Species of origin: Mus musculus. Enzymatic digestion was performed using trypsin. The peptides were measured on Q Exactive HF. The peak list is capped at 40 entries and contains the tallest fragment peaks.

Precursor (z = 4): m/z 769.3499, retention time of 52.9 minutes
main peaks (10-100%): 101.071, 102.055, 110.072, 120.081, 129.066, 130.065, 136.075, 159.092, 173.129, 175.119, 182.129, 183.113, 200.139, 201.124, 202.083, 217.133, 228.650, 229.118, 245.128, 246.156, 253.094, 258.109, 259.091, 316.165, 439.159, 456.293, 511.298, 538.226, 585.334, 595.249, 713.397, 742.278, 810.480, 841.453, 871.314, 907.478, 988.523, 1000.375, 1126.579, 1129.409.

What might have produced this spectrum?
DHGEVGM(+15.99)EEEPFALGAEASNFQQEPIAR [very high]

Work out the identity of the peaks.
101.07 imm Q, 102.06 imm E, 110.07 imm H, 120.08 imm F, 129.07 int. GA, 175.12 y1, 201.12 int. EV-28, 202.08 int. SN, 217.13 int. PF-28, 228.65 y4^2, 229.12 int. EV, 245.13 int. PF, 246.16 y2, 253.09 b2, 258.11 int. QE, 259.09 int. EE, 316.17 int. PFA, 439.16 b4, 456.29 y4, 538.23 b5, 585.33 y5, 595.25 b6, 713.40 y6, 742.28 b7, 841.45 y7, 988.52 y8, 1000.38 b9, 1129.41 b10

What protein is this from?
Synaptopodin (Synpo, Q8CC35), residues 641 to 668.